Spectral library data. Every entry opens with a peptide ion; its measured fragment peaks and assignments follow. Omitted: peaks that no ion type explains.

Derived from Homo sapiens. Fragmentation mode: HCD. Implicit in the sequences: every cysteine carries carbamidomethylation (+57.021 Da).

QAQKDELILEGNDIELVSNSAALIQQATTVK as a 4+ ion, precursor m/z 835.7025
101.072 (42) = a1+ | 102.056 (28) = imm(E) | 129.102 (41) = y1-H2O+ | 130.086 (21) = y1-NH3+ | 147.113 (50) = y1+ | 215.139 (39) = internal EL-CO | 242.150 (49) = internal IQ | 243.134 (34) = internal EL
246.182 (27) = y2+ | 343.198 (98) = internal SAAL | 347.229 (41) = y3+ | 448.277 (52) = y4+ | 463.752 (22) = b8++ | 519.316 (40) = y5+ | 520.299 (27) = b9++ | 584.815 (29) = b10++
647.373 (43) = y6+ | 727.858 (31) = b13++ | 758.404 (29) = y7-NH3+ | 775.432 (100) = y7+ | 796.382 (26) = b7-NH3+ | 813.407 (47) = b7+ | 848.918 (23) = b15++ | 888.519 (88) = y8+
909.471 (44) = b8-NH3+ | 926.495 (67) = b8+ | 1001.603 (59) = y9+ | 1039.584 (22) = b9+ | 1072.641 (56) = y10+ | 1143.678 (29) = y11+ | 1431.791 (34) = y14+
Conf.: secure

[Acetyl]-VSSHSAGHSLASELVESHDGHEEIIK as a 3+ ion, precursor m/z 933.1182
110.072 (33) = imm(H) | 147.113 (26) = y1+ | 260.198 (33) = y2+ | 435.199 (17) = b4-H2O+ | 446.700 (18) = b9++ | 453.212 (31) = b4+ | 538.761 (30) = b11++ | 540.242 (30) = b5+
582.785 (33) = y10++ | 593.268 (20) = b6-H2O+ | 637.794 (43) = b13-H2O++ | 646.798 (84) = b13++ | 668.297 (20) = b7+ | 703.340 (65) = b14++ | 753.378 (25) = y13++ | 805.360 (18) = b8+
817.396 (20) = b16++ | 825.448 (35) = y7+ | 828.071 (21) = y23+++ | 886.093 (25) = y25+++ | 927.121 (42) = precursor-H2O+++ | 927.451 (100) = precursor-NH3+++ | 940.473 (30) = y8+ | 986.958 (21) = b19++
987.456 (31) = b19++ iso1 | 1077.530 (33) = y9+ | 1094.039 (23) = y20++ | 1094.540 (38) = y20++ iso1 | 1129.553 (26) = y21++ | 1148.519 (17) = b22++ | 1164.566 (45) = y10+ | 1173.076 (39) = y22++
1213.046 (28) = b23++ | 1269.592 (24) = b24++ | 1293.608 (40) = y11+ | 1392.677 (21) = y12+
Conf.: secure

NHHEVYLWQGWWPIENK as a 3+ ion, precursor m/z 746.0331
101.071 (10) = imm(Q) | 102.056 (7) = imm(E) | 110.072 (9) = imm(H) | 129.103 (30) = y1-H2O+ | 136.076 (21) = imm(Y) | 147.113 (12) = y1+ | 159.092 (100) = imm(W) | 183.150 (8) = internal PI-CO
187.087 (7) = y3-NH3++ | 211.144 (8) = internal PI | 252.109 (10) = b2+ | 261.156 (15) = y2+ | 315.145 (9) = internal WQ | 390.199 (11) = y3+ | 390.676 (7) = b6++ | 447.217 (10) = b7++
518.211 (10) = b4+ | 540.256 (15) = b8++ | 600.337 (66) = y5+ | 617.277 (19) = b5+ | 632.802 (13) = b10++ | 780.342 (23) = b6+ | 786.414 (27) = y6+ | 893.428 (34) = b7+
972.484 (7) = y7+ | 1029.519 (31) = y8+ | 1079.495 (8) = b8+
Conf.: secure

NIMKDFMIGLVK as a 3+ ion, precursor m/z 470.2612
104.053 (43) = imm(M) | 120.081 (39) = imm(F) | 129.103 (100) = y1-H2O+ | 130.087 (20) = y1-NH3+ | 143.119 (8) = internal IG-CO | 147.113 (46) = y1+ | 171.114 (11) = internal IG | 200.139 (91) = a2+
228.135 (18) = b2+ | 246.182 (30) = y2+ | 260.143 (8) = internal MK | 284.197 (16) = internal IGL | 359.267 (9) = y3+ | 375.171 (9) = internal MKD | 416.287 (88) = y4+ | 525.805 (22) = y9++
529.372 (53) = y5+ | 591.328 (12) = y10++ | 660.412 (16) = y6+ | 749.368 (15) = b6+ | 807.479 (17) = y7+ | 922.508 (42) = y8+
Conf.: secure